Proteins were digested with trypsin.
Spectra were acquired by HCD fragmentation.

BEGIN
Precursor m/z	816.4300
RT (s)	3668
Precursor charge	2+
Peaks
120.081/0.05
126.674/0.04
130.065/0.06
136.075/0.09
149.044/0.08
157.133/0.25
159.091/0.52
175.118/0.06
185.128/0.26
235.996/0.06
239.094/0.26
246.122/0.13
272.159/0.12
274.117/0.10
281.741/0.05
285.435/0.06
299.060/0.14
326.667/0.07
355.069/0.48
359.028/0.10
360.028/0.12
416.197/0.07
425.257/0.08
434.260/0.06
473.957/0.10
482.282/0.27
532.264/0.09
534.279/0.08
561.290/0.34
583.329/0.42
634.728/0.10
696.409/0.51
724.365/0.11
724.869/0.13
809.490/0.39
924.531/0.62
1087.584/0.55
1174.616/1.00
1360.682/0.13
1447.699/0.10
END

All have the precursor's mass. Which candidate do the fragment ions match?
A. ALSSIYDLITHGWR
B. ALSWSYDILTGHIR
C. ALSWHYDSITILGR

Candidate B, ALSWSYDILTGHIR.

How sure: 0.99
Assignments: 136.075 -> imm(Y); 157.133 -> a2; 159.091 -> imm(W); 175.118 -> y1; 185.128 -> b2; 246.122 -> SW-CO internal; 272.159 -> b3; 274.117 -> SW internal; 425.257 -> y3; 482.282 -> y4; 583.329 -> y5; 696.409 -> y6; 724.365 -> y12 2+; 724.869 -> y12 2+ M+1; 809.490 -> y7; 924.531 -> y8; 1087.584 -> y9; 1174.616 -> y10; 1360.682 -> y11